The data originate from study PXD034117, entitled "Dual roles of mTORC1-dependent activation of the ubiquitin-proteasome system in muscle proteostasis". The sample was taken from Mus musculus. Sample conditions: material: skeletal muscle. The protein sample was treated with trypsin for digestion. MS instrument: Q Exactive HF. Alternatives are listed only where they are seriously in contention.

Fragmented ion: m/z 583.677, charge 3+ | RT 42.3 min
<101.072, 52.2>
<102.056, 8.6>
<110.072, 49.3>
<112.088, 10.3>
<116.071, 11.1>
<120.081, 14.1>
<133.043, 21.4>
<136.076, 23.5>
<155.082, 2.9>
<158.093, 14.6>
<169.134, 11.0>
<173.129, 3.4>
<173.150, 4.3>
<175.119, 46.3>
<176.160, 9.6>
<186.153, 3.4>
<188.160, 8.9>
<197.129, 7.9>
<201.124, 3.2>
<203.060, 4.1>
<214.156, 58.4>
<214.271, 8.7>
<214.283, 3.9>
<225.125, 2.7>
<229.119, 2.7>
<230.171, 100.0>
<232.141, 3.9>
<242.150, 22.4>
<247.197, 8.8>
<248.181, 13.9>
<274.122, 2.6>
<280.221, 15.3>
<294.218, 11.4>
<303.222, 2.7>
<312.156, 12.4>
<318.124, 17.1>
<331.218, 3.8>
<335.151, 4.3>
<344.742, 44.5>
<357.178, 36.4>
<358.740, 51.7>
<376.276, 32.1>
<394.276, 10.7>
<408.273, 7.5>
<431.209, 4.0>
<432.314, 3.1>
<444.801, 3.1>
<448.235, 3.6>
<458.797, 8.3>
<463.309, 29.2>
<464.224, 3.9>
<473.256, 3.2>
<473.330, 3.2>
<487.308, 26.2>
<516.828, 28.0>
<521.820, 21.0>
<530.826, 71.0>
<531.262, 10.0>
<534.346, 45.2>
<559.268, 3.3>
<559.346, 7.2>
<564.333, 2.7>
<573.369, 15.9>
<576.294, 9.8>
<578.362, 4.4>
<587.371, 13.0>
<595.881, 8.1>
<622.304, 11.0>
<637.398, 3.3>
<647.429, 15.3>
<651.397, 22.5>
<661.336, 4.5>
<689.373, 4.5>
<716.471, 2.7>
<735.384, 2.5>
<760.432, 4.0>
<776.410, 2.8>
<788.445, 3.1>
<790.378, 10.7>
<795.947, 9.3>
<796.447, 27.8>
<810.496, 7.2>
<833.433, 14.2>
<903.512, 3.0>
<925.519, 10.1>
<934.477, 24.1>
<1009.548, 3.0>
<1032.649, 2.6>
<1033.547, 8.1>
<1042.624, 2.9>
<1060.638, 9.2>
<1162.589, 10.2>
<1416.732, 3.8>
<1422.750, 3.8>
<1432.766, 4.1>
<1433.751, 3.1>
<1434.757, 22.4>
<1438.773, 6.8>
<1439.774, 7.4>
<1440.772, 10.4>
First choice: (tmt)-K(tmt)EVTGSIQLC(cam)R, secure
PTMs: a TMT 6/10/11-plex tag on the N-terminus, a TMT 6/10/11-plex tag on K1 and carbamidomethylation on C10
Theoretical neutral mass: 1748.0020 Da
Bond coverage: 10 of 10
Organism: Mus musculus
Observed mass: 1748.009 Da
Order taken from the database: none
Marked peaks: 175.119 y1, 335.151 y2, 448.235 y3, 576.294 y4, 689.373 y5, 776.410 y6, 833.433 y7, 934.477 y8, 1033.547 y9, 1162.589 y10, 294.218 b1^2+, 716.471 b2, 358.740 b2^2+, 408.273 b3^2+, 458.797 b4^2+, 487.308 b5^2+, 1060.638 b6, 530.826 b6^2+, 587.371 b7^2+, 651.397 b8^2+, 158.093 y1-NH3, 318.124 y2-NH3, 431.209 y3-NH3, 559.268 y4-NH3, 1042.624 b6-H2O, 521.820 b6-H2O^2+, 578.362 b7-H2O^2+, 1032.649 a6, 101.072 imm. Q, 102.056 imm. E, 112.088 imm. R-NH3, 133.043 imm. C(cam), 230.171 intact tag